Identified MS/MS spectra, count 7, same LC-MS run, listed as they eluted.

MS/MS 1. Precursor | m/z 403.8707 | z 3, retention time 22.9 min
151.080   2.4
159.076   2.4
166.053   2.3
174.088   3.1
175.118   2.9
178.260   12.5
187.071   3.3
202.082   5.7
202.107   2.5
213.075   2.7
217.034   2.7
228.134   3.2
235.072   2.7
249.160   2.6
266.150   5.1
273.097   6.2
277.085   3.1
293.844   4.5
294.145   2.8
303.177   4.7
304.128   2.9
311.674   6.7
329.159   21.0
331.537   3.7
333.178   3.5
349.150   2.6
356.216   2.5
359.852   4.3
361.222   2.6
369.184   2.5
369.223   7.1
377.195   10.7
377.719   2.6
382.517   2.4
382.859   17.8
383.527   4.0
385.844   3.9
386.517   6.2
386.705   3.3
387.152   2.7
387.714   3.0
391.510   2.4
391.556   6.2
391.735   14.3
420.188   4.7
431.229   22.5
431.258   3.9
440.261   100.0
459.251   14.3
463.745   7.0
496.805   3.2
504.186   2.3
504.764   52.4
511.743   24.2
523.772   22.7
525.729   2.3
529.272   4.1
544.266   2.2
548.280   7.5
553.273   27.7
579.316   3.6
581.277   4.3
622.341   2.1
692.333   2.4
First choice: NSFSDRTVQR
Reliability: 0.99
Theoretical neutral mass: 1208.5898 Da
Taxon: Homo sapiens
Fragment assignments: 504.76 -> y8++; 431.23 -> y7++; 548.28 -> y9++; 202.08 -> b2+; 303.18 -> y2+; 174.09 -> a2+; 387.71 -> y6++; 175.12 -> y1+; 349.15 -> b3+

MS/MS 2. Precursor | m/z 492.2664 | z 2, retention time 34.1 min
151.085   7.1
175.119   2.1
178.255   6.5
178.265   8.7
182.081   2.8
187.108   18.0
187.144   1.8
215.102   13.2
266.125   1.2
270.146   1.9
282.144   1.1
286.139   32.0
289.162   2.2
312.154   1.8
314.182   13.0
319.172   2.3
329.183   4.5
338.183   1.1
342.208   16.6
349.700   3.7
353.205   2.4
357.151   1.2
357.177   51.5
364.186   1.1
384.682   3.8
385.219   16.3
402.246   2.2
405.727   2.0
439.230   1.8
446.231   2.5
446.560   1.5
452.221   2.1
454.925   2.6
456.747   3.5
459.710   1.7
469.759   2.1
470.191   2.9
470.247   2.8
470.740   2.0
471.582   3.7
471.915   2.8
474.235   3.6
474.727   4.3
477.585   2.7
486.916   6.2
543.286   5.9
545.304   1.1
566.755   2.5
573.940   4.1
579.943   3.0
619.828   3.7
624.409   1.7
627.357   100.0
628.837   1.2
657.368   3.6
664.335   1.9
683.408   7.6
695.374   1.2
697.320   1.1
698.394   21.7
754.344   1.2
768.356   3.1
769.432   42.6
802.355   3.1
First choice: DVAAPQINR
Reliability: 0.99
Theoretical neutral mass: 982.5196 Da
Taxon: Homo sapiens
Fragment assignments: 627.36 -> y5+; 357.18 -> b4+; 769.43 -> y7+; 286.14 -> b3+; 698.39 -> y6+; 187.11 -> a2+; 385.22 -> y7++; 215.10 -> b2+; 314.18 -> y5++; 329.18 -> a4+; 349.70 -> y6++; 402.25 -> y3+; 289.16 -> y2+; 175.12 -> y1+; 695.37 -> b7+

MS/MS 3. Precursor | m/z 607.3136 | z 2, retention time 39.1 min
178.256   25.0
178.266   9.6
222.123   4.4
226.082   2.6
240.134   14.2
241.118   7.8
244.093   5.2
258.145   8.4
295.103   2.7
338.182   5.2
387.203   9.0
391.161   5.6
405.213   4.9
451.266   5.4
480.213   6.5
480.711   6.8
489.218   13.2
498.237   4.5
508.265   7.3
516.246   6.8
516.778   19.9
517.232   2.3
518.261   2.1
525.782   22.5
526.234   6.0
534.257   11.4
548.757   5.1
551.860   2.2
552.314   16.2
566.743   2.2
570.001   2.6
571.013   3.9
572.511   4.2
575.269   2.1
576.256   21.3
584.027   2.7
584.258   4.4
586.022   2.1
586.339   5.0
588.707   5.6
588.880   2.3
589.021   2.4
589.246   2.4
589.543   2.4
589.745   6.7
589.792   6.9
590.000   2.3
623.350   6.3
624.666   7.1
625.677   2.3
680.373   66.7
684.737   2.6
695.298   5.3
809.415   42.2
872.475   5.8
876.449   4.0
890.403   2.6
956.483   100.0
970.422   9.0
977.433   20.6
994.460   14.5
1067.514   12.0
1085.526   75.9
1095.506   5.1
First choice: KEFEGATLRY
Reliability: 0.99
Theoretical neutral mass: 1212.6139 Da
Taxon: Homo sapiens
Fragment assignments: 956.48 -> y8+; 1085.53 -> y9+; 680.37 -> y6+; 809.42 -> y7+; 516.78 -> b9++; 552.31 -> y4+; 240.13 -> b2-H2O+; 1067.51 -> y9-H2O+; 534.26 -> b4+; 387.20 -> b3-H2O+; 258.15 -> b2+; 241.12 -> b2-NH3+; 508.27 -> b9-NH3++; 516.25 -> b4-H2O+; 623.35 -> y5+; 451.27 -> y3+; 338.18 -> y2+; 405.21 -> b3+; 876.45 -> b8+; 517.23 -> b4-NH3+

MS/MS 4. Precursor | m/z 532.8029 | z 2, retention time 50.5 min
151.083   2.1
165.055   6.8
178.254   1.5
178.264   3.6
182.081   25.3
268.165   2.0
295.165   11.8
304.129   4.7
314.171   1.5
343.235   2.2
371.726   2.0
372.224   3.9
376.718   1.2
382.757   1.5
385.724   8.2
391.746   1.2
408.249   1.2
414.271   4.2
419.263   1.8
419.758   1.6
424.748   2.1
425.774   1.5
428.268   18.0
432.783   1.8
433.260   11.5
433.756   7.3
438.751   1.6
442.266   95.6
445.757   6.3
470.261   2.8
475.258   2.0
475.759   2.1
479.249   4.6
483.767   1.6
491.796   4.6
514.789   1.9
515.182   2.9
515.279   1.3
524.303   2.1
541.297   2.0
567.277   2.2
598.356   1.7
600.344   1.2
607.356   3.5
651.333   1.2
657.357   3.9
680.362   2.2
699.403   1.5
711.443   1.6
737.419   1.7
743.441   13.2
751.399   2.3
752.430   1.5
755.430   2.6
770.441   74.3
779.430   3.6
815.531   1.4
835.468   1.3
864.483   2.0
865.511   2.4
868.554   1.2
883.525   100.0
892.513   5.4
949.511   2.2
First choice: ATLKDQLIY
Reliability: 0.99
Theoretical neutral mass: 1063.5914 Da
Taxon: Homo sapiens
Fragment assignments: 883.53 -> b8+; 442.27 -> b8++; 770.44 -> b7+; 182.08 -> y1+; 295.17 -> y2+; 433.26 -> b8-H2O++; 385.72 -> b7++; 433.76 -> b8-NH3++; 892.51 -> y7+; 414.27 -> b4+; 657.36 -> b6+; 779.43 -> y6+; 470.26 -> int(DQLI); 865.51 -> b8-H2O+; 343.24 -> int(TLK); 268.17 -> b3-H2O+; 752.43 -> b7-H2O+; 376.72 -> b7-H2O++; 651.33 -> y5+; 408.25 -> y3+

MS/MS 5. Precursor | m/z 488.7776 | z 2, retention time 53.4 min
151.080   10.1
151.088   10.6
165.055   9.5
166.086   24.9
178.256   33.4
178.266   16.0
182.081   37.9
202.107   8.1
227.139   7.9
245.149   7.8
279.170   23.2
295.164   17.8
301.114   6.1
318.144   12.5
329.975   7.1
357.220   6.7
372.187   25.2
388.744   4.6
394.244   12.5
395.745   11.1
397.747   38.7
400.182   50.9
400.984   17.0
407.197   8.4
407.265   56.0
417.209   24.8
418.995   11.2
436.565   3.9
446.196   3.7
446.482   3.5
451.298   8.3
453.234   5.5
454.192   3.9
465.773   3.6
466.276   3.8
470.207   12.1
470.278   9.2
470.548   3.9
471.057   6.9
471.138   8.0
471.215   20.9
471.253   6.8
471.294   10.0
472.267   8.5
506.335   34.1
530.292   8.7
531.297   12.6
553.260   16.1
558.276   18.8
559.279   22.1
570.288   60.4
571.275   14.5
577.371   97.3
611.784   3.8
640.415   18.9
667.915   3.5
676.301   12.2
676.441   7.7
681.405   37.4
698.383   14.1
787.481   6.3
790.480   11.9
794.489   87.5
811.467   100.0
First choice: GENVAVKIF
Reliability: 0.99
Theoretical neutral mass: 975.5389 Da
Taxon: Homo sapiens
Fragment assignments: 811.47 -> b8+; 577.37 -> y5+; 570.29 -> b6+; 407.27 -> y3+; 400.18 -> b4+; 506.34 -> y4+; 372.19 -> a4+; 166.09 -> y1+; 279.17 -> y2+; 471.22 -> b5+; 553.26 -> b6-NH3+; 698.38 -> b7+; 790.48 -> y7+; 395.75 -> y7++; 676.44 -> y6+; 301.11 -> b3+; 454.19 -> b5-NH3+

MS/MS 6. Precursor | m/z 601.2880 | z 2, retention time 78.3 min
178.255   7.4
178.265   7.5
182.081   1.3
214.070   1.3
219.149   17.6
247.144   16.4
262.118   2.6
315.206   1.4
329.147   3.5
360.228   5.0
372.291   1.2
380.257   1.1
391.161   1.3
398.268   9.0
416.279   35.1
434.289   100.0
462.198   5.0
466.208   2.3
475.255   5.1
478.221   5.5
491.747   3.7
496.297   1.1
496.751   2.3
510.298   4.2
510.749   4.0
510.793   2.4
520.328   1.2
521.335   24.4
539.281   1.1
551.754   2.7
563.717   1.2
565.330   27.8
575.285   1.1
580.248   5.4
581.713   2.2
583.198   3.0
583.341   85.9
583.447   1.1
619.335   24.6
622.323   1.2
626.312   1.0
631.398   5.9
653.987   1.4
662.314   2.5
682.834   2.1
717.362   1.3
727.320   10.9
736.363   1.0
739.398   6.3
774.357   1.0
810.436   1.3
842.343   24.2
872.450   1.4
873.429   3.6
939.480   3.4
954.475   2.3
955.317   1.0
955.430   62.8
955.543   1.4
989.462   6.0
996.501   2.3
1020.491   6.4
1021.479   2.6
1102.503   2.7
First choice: VFLDFNHFY
Reliability: 0.99
Theoretical neutral mass: 1200.5604 Da
Taxon: Homo sapiens
Fragment assignments: 955.43 -> y7+; 842.34 -> y6+; 219.15 -> a2+; 247.14 -> b2+; 727.32 -> y5+; 1020.49 -> b8+; 478.22 -> y7++; 580.25 -> y4+; 475.26 -> b4+; 360.23 -> b3+; 510.75 -> b8++; 873.43 -> b7+; 329.15 -> y2+; 551.75 -> y8++; 1102.50 -> y8+; 466.21 -> y3+; 182.08 -> y1+; 622.32 -> b5+; 736.36 -> b6+

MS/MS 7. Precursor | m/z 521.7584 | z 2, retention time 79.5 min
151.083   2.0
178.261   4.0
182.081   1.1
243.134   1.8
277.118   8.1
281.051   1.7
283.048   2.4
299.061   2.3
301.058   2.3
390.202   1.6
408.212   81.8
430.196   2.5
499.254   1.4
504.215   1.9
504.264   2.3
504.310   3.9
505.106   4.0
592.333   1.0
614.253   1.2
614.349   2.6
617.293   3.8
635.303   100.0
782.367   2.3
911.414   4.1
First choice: AYSEAIFEL
Reliability: 0.98
Theoretical neutral mass: 1041.5019 Da
Taxon: Homo sapiens
Fragment assignments: 635.30 -> b6+; 408.21 -> y3+; 277.12 -> int(FE); 911.41 -> b8+; 617.29 -> b6-H2O+; 782.37 -> b7+; 243.13 -> y2-H2O+; 390.20 -> y3-H2O+; 592.33 -> y5+

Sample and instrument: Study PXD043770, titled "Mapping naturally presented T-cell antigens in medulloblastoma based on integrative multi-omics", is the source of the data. The sample was sourced from Homo sapiens. The peptides went into the measurement without being digested by a protease. Fragmentation: CID; instrument: Orbitrap Fusion Lumos.